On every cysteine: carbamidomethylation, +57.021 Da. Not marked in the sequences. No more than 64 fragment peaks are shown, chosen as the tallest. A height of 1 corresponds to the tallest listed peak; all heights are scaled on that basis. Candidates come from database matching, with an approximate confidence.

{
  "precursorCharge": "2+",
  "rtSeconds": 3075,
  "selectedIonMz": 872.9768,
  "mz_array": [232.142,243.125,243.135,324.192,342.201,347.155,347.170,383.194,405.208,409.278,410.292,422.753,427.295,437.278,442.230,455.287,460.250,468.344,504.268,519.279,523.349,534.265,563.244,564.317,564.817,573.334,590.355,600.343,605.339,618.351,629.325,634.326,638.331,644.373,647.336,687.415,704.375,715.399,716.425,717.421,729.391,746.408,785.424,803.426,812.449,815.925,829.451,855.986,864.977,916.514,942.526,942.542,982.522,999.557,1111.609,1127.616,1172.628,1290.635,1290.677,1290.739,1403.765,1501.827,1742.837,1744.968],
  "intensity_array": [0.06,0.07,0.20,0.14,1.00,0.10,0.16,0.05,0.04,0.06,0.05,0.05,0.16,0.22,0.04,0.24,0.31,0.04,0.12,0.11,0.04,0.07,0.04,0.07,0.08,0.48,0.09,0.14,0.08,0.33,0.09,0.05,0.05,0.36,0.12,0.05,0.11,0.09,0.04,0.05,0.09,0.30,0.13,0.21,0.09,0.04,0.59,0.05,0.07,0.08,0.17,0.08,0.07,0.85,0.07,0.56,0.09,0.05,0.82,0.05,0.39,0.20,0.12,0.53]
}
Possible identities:
1) ELVIYQGLNAALLDGR (probable, 90%)
Calculated monoisotopic mass: 1743.9519 Da
Mass error: -7.4 ppm
Intensity explained: 77%
Taxon: Caulobacter vibrioides
Precursor neutral mass: 1743.939 Da
Peak identities: 342.201 (b3), 999.557 (y10), 1290.677 (y12), 829.451 (y8), 1127.616 (y11), 1744.968 (parent), 573.334 (y5), 1403.765 (y13), 644.373 (y6), 618.351 (b5), 460.250 (y4), 746.408 (b6), 455.287 (b4), 437.278 (b4-18), 803.426 (b7), 243.135 (b2), 347.170 (y3), 324.192 (b3-18), 600.343 (b5-18), 785.424 (b7-18), 1172.628 (b11), 729.391 (b6-17), 590.355 (a5), 564.817 (y11^2 13C), 916.514 (b8), 942.542 (y9), 982.522 (y10-17), 564.317 (y11^2), 232.142 (y2)

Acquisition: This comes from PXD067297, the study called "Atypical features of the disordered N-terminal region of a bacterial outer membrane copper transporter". Species: Caulobacter vibrioides NA1000. Sample details: strain: NA1000; medium: PYE. Protease used: trypsin. Measurements were performed with timsTOF Pro as the instrument.